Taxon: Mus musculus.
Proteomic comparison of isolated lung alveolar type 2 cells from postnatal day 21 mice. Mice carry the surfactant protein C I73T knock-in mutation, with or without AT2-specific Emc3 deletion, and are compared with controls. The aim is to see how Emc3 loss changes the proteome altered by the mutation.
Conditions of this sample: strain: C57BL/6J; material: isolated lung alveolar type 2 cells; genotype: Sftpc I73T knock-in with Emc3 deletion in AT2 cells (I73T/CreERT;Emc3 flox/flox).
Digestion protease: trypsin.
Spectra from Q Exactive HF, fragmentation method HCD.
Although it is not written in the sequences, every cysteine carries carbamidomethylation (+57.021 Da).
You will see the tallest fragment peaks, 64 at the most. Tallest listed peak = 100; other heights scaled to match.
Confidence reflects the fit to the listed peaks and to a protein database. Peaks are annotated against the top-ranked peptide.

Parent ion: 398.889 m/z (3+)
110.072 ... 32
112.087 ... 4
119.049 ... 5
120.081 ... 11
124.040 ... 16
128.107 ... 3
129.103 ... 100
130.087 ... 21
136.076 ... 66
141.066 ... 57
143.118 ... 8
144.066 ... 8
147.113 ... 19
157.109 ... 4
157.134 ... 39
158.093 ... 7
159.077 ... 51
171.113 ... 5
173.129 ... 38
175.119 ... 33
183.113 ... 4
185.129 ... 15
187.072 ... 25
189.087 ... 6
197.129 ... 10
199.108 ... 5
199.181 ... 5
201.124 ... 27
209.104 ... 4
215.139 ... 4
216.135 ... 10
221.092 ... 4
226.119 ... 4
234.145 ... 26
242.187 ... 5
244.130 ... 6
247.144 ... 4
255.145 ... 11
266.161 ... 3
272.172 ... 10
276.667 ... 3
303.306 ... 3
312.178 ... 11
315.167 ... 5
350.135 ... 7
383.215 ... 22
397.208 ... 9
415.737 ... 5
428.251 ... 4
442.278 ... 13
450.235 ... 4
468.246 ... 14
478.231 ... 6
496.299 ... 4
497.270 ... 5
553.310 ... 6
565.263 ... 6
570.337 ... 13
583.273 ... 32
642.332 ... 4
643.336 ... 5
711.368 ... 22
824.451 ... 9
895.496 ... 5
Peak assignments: 129.103 -> y1-H2O, 130.087 -> y1-NH3, 136.076 -> imm(Y), 147.113 -> y1, 159.077 -> a2, 187.072 -> b2, 199.108 -> y3 2+, 216.135 -> y2-H2O, 234.145 -> y2, 315.167 -> internal KDA, 350.135 -> internal DAY, 397.208 -> y3, 428.251 -> internal ALKD, 450.235 -> y4-H2O, 468.246 -> y4, 478.231 -> internal KDAY, 565.263 -> y5-H2O, 583.273 -> y5, 711.368 -> y6, 824.451 -> y7, 895.496 -> y8
ID: GELALKDAYSK (prob. 90%)
Modifications: none; Chemical formula: C53H87N13O18; Monoisotopic mass: 1193.6292 Da; Intensity explained: 48%; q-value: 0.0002; Protein: Keratin, type II cytoskeletal 4 (Krt4, P07744); Protein positions: 399-409; Residues the ladder does not order: G1-E2